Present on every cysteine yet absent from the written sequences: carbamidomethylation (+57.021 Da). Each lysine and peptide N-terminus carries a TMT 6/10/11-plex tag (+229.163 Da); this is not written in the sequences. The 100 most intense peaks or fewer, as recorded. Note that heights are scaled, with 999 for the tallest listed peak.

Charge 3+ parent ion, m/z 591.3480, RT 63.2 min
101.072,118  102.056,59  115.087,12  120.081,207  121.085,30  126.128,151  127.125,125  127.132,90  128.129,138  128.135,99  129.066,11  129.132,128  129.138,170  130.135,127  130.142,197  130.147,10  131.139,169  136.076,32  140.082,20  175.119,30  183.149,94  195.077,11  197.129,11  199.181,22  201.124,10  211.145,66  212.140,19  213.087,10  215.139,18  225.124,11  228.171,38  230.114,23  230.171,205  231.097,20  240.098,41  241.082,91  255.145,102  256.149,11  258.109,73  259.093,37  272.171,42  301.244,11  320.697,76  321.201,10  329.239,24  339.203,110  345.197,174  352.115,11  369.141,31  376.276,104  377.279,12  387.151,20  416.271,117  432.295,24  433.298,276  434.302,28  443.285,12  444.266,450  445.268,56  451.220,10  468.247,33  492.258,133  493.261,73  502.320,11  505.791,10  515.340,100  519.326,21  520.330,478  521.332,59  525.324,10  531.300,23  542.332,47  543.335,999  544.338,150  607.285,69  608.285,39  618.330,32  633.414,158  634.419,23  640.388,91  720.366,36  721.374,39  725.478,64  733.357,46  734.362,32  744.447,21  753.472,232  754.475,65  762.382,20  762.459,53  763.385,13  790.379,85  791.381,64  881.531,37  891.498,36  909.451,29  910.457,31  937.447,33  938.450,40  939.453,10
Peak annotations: 376.276 -> y1+ +K; 433.298 -> y2+ +G; 520.330 -> y3+ +S; 633.414 -> y4+ +L; 762.459 -> y5+ +E; 891.498 -> y6+ +E; 345.197 -> b1+ +D; 444.266 -> b2+ +V; 543.335 -> b3+ +V; 640.388 -> b4+ +P; 753.472 -> b5+ +L; 881.531 -> b6+ +Q; 502.320 -> y3-H2O+; 744.447 -> y5-H2O+; 525.324 -> b3-H2O+; 416.271 -> a2+; 515.340 -> a3+; 725.478 -> a5+; 183.149 -> int. PL-CO; 197.129 -> int. VP; 201.124 -> int. LS; 211.145 -> int. PL; 230.114 -> int. QE-CO; 231.097 -> int. EE-CO; 240.098 -> int. QE-H2O; 241.082 -> int. EE-H2O; 258.109 -> int. QE; 259.093 -> int. EE; 339.203 -> int. PLQ; 369.141 -> int. QEE-H2O; 387.151 -> int. QEE; 468.247 -> int. PLQE; 101.072 -> imm(Q); 102.056 -> imm(E); 230.171 -> tag ion; 126.128 -> reporter ion; 127.125 -> reporter ion; 127.132 -> reporter ion; 128.129 -> reporter ion; 128.135 -> reporter ion; 129.132 -> reporter ion; 129.138 -> reporter ion; 130.135 -> reporter ion; 130.142 -> reporter ion; 130.147 -> reporter ion; 131.139 -> reporter ion; 377.279 -> y1+ iso1; 434.302 -> y2+ iso1; 445.268 -> b2+ iso1; 521.332 -> y3+ iso1; 544.338 -> b3+ iso1; 634.419 -> y4+ iso1; 754.475 -> b5+ iso1
Plausible peptides:
1) DVVPLQEELSGK	near certain
Precursor error: +5.0 ppm; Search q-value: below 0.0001; Organism: Mus musculus; Residues whose order the peaks leave open: none

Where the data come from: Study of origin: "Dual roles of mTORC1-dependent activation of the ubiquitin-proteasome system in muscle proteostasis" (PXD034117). Sample source (organism): Mus musculus. Recorded for this sample: material: skeletal muscle. Enzyme: trypsin. MS used: Q Exactive HF.